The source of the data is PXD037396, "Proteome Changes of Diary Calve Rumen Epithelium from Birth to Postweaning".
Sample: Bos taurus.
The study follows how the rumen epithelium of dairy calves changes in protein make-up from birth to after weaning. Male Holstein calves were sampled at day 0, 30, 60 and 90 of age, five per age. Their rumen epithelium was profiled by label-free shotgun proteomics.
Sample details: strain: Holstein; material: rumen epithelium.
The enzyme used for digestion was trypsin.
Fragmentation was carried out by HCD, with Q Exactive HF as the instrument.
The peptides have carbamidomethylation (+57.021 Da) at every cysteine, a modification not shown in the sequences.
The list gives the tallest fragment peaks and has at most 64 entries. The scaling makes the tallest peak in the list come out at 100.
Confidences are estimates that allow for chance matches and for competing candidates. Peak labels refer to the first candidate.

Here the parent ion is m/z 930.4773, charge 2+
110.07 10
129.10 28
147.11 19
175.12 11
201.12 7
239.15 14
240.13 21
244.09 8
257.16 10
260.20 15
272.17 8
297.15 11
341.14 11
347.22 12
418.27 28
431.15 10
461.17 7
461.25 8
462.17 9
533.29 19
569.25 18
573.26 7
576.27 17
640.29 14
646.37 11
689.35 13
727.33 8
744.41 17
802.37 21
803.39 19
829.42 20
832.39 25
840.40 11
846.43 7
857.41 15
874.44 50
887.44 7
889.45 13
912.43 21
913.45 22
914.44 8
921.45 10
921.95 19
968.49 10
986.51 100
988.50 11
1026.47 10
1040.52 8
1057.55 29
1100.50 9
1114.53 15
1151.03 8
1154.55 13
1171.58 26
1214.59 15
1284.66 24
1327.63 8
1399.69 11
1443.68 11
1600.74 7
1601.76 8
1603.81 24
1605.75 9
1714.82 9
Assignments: 147.11 -> y1 +K | 260.20 -> y2 +L | 347.22 -> y3 +S | 418.27 -> y4 +A | 533.29 -> y5 +D | 646.37 -> y6 +I | 889.45 -> y9 +GGE | 986.51 -> y10 +P | 1057.55 -> y11 +A | 1171.58 -> y12 +N | 1284.66 -> y13 +L | 1399.69 -> y14 +D | 1603.81 -> y16 +GF | 257.16 -> b2 +KQ | 461.25 -> b4 +GF | 576.27 -> b5 +D | 689.35 -> b6 +L | 803.39 -> b7 +N | 874.44 -> b8 +A | 1214.59 -> b12 | 1600.74 -> b16 | 857.41 -> b17++ +L | 129.10 -> y1-H2O | 968.49 -> y10-H2O | 1040.52 -> y11-NH3 | 1154.55 -> y12-NH3 | 1714.82 -> y17-NH3 | 239.15 -> b2-H2O | 240.13 -> b2-NH3 | 297.15 -> b3-NH3 | 921.45 -> parent-H2O++ | 921.95 -> parent-NH3++ | 201.12 -> internal SL | 244.09 -> internal GGE | 341.14 -> internal PGGE | 569.25 -> internal PGGEID
Proposed sequence: KQGFDLNAPGGEIDASLK
How sure: almost certain, 99%
Could also be: none close
Modified residues: none
Molecular formula: C81H130N22O28
Mass error: -1.3 ppm
Explained intensity: 67%
Bonds covered: 13 of 17
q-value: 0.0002
Source protein: AHNAK nucleoprotein (AHNAK, A0A3Q1NE82)
Residues: 4783-4800
Protein's organism: Bos taurus
Measured neutral mass: 1858.940 Da
Residues the ladder does not order: K1-Q2, G3-F4, G10-E12